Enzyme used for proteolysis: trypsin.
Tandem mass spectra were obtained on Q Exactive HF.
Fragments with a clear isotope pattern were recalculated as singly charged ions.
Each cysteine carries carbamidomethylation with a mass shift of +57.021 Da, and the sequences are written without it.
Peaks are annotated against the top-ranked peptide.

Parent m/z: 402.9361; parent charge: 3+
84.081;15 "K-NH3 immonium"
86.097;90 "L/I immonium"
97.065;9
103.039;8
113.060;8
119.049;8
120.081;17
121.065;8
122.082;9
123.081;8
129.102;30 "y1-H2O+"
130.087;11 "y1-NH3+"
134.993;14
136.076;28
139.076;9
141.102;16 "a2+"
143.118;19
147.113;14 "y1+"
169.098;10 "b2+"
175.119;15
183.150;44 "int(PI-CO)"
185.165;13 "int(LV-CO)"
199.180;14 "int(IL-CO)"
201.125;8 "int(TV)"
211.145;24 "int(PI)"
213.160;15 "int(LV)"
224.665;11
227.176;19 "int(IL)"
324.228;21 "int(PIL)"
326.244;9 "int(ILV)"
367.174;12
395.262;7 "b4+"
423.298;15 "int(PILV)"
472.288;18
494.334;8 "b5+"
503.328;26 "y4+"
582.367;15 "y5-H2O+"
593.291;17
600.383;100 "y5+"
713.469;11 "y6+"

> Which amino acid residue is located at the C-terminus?
Lysine [K].

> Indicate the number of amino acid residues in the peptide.
11 amino acid residues.

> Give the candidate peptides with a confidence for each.
APILVLPTVRK (prob. 99%)

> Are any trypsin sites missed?
n = 1; after R10.

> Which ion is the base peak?
The peak at m/z 600.383 belongs to y5+, i.e. the last 5 residues (PTVRK), charge 1+.

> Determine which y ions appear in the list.
y1, y4, y5 and y6.